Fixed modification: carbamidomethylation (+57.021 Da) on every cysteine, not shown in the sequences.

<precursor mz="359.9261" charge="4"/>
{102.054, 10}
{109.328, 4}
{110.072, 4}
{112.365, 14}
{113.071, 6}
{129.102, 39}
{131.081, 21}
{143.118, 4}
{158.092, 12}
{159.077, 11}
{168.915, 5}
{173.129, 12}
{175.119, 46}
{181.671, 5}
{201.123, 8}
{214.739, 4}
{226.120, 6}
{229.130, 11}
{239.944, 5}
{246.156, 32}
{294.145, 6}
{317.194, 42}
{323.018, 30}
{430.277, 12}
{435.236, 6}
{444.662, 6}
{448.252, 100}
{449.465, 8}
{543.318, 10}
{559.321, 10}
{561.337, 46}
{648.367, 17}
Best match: M[Oxidation]RESDDKEIAAR
Posterior probability: 90%
Modified residues: oxidation on M1
Calculated mass: 1435.6725 Da
Intensity explained: 32%
Backbone bonds with an ion: 5 of 11
Protein match: Antigen p83/100 (TPE_2735, S5ZR96)
Location: 212-223
Peak labels: 102.054 [Imm-E], 158.092 [y1-NH3], 175.119 [y1], 229.130 [y2-NH3], 246.156 [y2], 317.194 [y3], 430.277 [y4], 559.321 [y5]

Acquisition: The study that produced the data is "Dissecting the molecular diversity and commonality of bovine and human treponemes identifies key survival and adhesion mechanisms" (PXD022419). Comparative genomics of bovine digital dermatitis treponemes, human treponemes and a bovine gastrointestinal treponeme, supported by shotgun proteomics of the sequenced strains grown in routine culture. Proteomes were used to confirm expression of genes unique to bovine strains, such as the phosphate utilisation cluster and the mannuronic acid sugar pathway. Recorded for this sample: organism: Treponema pedis; material: cell pellet. Digested with trypsin. The experiment used Q Exactive as its mass spectrometer.